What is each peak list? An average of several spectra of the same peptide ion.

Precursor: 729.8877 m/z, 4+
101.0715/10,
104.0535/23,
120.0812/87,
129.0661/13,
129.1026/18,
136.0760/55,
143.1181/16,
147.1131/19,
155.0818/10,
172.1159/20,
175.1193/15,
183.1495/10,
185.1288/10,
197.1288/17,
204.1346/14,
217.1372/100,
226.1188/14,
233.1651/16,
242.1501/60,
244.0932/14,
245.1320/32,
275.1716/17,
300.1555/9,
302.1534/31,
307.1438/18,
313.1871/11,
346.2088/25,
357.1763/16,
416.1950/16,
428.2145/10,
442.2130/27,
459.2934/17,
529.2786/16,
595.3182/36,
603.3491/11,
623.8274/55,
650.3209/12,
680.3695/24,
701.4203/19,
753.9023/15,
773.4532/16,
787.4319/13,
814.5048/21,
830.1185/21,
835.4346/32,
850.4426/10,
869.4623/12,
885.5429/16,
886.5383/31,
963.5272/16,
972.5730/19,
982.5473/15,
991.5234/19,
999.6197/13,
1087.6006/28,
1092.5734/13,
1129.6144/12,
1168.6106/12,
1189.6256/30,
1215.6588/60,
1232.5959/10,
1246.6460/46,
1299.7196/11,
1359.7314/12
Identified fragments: 101.0715 a2; 120.0812 imm. F; 129.0661 b2; 129.1026 y1-H2O; 147.1131 y1; 242.1501 b3; 300.1555 internal LAD; 307.1438 y2; 313.1871 b4; 357.1763 internal GLAD; 428.2145 b5; 595.3182 y11²⁺; 623.8274 y12²⁺; 650.3209 y5; 680.3695 y13²⁺; 753.9023 y14²⁺; 835.4346 y7; 991.5234 y9; 1092.5734 y10; 1189.6256 y11; 1246.6460 y12; 1359.7314 y13
Candidate: AGLADPN(+0.98)RPIGSFLFLGPTGVGKTELC(+57.02)K [99%]
PTMs: deamidation on N7 and carbamidomethylation on C27 | Chemical formula: C131H210N34O39S | Theoretical neutral mass: 2915.5215 Da | Explained intensity: 39% | Source protein: Chaperone protein ClpB (clpB, P63284) | Residues: 589-616 | Order not shown by the fragments: A1-G2, P6-L14, G20-V21, G22-K23, T24-L26

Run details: Sample: Escherichia coli. Method used for fragmentation: HCD.